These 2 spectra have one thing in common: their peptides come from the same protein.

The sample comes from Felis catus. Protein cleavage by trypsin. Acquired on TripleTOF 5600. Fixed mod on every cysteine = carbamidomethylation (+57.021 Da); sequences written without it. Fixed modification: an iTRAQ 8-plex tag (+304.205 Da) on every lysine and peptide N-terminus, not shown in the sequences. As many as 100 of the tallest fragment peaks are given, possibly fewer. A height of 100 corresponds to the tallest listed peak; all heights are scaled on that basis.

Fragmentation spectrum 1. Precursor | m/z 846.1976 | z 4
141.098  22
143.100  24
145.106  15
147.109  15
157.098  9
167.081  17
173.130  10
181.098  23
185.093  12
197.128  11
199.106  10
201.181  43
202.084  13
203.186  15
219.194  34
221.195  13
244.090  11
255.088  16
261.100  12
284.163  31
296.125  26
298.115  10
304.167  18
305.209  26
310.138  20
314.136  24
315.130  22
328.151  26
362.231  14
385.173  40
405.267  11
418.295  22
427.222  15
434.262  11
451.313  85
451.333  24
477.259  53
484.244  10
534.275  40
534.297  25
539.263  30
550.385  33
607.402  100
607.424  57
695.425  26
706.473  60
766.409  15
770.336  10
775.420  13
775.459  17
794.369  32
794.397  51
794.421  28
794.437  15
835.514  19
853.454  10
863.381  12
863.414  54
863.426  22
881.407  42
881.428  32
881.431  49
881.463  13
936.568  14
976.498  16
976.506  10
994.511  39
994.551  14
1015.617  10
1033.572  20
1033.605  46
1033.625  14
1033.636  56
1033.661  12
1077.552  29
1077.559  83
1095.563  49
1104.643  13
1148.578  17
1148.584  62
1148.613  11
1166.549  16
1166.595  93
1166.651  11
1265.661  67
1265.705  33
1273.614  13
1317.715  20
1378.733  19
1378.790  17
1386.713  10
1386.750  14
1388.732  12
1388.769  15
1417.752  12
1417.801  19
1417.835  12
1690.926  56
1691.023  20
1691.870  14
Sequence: GDGPYSLTAVINSAQDAPSEAPTEVGVK (prob. 99%)
Ion assignments: 607.40 y3, 1166.60 b9, 451.31 y1, 1265.66 b10, 1148.58 b9-H2O, 706.47 y4, 863.41 b6-H2O, 477.26 b2, 794.40 b5, 881.43 b6, 1095.56 b8, 385.17 int APSE, 534.28 b3, 994.51 b7, 550.39 y2, 1077.55 b8-H2O, 328.15 int PTE, 305.21 intact tag, 296.13 int PSE-H2O, 314.14 int PSE, 315.13 int AQD, 310.14 int PTE-H2O, 1378.73 b11, 1417.80 y11, 835.51 y5, 362.23 b1, 1033.63 y7, 936.57 y6, 1104.64 y8, 976.51 b7-H2O, 1015.62 y7-H2O

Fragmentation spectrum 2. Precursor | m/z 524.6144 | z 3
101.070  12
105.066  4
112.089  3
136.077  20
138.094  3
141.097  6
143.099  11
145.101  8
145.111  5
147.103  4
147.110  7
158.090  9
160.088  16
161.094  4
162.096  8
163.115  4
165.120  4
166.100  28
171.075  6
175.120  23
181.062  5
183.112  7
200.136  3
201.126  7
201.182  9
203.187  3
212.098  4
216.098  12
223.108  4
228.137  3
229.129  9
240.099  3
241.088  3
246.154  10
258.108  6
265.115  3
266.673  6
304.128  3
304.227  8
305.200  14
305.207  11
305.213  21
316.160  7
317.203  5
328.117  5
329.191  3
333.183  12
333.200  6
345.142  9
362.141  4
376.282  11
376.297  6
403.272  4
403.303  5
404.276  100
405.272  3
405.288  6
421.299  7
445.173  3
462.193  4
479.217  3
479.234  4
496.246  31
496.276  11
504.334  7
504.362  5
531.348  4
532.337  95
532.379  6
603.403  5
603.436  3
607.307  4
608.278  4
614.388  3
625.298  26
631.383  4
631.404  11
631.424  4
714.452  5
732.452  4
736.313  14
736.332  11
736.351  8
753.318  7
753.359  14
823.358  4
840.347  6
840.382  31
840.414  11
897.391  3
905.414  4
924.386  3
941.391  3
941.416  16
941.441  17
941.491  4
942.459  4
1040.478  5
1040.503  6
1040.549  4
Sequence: VQVTSQEYSAR (prob. 99%)
Ion assignments: 404.28 b1, 532.34 b2, 496.25 y4, 840.38 y7, 625.30 y5, 175.12 y1, 305.21 intact tag, 136.08 Imm-Y, 941.44 y8, 753.36 y6, 333.18 y3, 216.10 int SQ, 101.07 Imm-Q, 376.28 a1, 631.40 b3, 736.33 y6-NH3, 246.15 y2, 158.09 y1-NH3, 229.13 y2-NH3, 316.16 y3-NH3, 1040.50 y9, 258.11 int QE, 714.45 b4-H2O, 603.40 a3, 608.28 y5-NH3, 732.45 b4, 823.36 y7-NH3, 240.10 int QE-H2O, 479.22 y4-NH3, 614.39 b3-NH3

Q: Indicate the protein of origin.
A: Contactin-1 (CNTN1, A0ABI7YJX7).

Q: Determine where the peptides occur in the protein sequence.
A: GDGPYSLTAVINSAQDAPSEAPTEVGVK (791-818), VQVTSQEYSAR (857-867).

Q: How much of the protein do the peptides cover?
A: They cover 4% of the protein, 39 of its 1018 residues.